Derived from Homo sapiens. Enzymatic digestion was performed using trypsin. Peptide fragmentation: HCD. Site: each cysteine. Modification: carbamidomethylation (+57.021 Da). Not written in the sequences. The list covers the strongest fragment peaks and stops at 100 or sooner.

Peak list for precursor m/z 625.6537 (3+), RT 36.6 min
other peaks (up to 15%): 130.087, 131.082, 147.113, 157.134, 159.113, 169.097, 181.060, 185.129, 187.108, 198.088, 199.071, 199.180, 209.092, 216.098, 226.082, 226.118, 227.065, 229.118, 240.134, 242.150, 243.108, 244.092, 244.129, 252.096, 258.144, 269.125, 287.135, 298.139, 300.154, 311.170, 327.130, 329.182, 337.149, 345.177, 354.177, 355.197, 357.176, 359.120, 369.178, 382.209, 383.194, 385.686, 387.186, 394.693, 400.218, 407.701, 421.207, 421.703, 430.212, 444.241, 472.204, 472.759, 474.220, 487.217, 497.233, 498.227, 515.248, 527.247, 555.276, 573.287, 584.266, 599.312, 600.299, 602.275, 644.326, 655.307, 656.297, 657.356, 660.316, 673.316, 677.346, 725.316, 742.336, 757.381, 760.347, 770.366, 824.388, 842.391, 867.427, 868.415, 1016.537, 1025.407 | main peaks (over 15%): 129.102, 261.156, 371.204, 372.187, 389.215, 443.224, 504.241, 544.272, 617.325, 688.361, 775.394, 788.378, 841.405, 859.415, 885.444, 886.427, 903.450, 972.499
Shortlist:
  VSEKESQAIQSALDQNK (almost certain)
Share of listed intensity explained: 80% | Protein: Mast cell carboxypeptidase A (CPA3, P15088) | Residues: 70-86 | Residues whose order the peaks leave open: V1-S2, E3-K4
Labelled peaks: 129.102 y1-H2O, 130.087 y1-NH3, 131.082 y2 2+, 147.113 y1, 157.134 AI-CO internal, 159.113 a2, 169.097 b2-H2O, 185.129 AI internal, 187.108 b2, 198.088 SQ-H2O internal, 216.098 SQ internal, 229.118 LD internal, 240.134 EK-H2O internal, 242.150 IQ internal, 243.108 QN internal, 244.092 DQ internal, 244.129 y2-NH3, 258.144 EK internal, 261.156 y2, 269.125 SQA-H2O internal, 287.135 SQA internal, 298.139 b3-H2O, 300.154 ALD internal, 311.170 IQS-H2O internal, 329.182 IQS internal, 345.177 SEK internal, 357.176 LDQ internal, 369.178 EKE-H2O internal, 371.204 y3-H2O, 372.187 y3-NH3, 385.686 b7-H2O 2+, 387.186 EKE internal, 389.215 y3, 394.693 b7 2+, 400.218 SQAI internal, 421.207 b8-H2O 2+, 430.212 b8 2+, 443.224 y8-H2O 2+, 444.241 b4, 474.220 SEKE internal, 487.217 y4-NH3, 504.241 y4, 555.276 b5-H2O, 573.287 b5, 599.312 y5-H2O, 600.299 y5-NH3, 617.325 y5, 660.316 b6, 688.361 y6, 757.381 y7-H2O, 770.366 b7-H2O, 775.394 y7, 788.378 b7, 841.405 b8-H2O, 842.391 b8-NH3, 859.415 b8, 885.444 y8-H2O, 886.427 y8-NH3, 903.450 y8, 972.499 b9, 1016.537 y9